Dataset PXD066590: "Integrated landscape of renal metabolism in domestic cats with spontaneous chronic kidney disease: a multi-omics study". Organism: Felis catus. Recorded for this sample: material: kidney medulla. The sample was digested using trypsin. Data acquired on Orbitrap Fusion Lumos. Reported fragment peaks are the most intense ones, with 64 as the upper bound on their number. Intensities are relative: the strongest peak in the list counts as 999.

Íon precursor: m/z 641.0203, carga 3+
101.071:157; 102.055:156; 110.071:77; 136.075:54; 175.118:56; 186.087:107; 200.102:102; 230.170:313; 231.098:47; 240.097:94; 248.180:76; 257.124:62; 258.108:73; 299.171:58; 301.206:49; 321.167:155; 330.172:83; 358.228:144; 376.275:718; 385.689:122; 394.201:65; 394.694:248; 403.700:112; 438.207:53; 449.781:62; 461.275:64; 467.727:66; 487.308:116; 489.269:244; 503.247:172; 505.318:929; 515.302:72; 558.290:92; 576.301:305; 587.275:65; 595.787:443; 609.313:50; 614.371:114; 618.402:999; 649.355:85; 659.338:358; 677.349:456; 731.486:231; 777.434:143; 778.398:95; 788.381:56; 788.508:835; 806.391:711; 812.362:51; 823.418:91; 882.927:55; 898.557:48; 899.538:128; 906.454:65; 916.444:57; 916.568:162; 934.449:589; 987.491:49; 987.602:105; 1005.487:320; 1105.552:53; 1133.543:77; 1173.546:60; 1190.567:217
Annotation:
376.275  y1 +K[+229.1629]
505.318  y2 +E
618.402  y3 +L
731.486  y4 +L
788.508  y5 +G
916.568  y6 +Q
987.602  y7 +A
301.206  b1 +[+229.1629]-A
358.228  b2 +G
489.269  b3 +M
576.301  b4 +S
677.349  b5 +T
806.391  b6 +E
934.449  b7 +Q
1005.487  b8 +A
1133.543  b9 +Q
1190.567  b10 +G
487.308  y2-H2O
898.557  y6-H2O
899.538  y6-NH3
449.781  y6-H2O++
558.290  b4-H2O
659.338  b5-H2O
788.381  b6-H2O
916.444  b7-H2O
1173.546  b10-NH3
461.275  a3
649.355  a5
778.398  a6
906.454  a7
1105.552  a9
186.087  internal QG
200.102  internal QA
231.098  internal TE
240.097  internal EQ-H2O
257.124  internal AQG
258.108  internal EQ
299.171  internal QGL
101.071  imm Q
102.055  imm E
230.170  whole tag
Possible identities:
- [+229.1629]-AGMSTEQAQGLLEK[+229.1629] (confidence 0.99)
Modified residues: a TMT 6/10/11-plex tag on the N-terminus and a TMT 6/10/11-plex tag on K14; Molecular formula: C76[13C]8H143N19[15N]2O27S; Precursor mass error: -0.1 ppm; Matched intensity: 80%; Bond coverage: 13 of 13; From protein: DSBA-like thioredoxin domain-containing protein (GSTK1, A0ABI7Y9V5); Position in protein: 145-158; Measured neutral mass: 1920.039 Da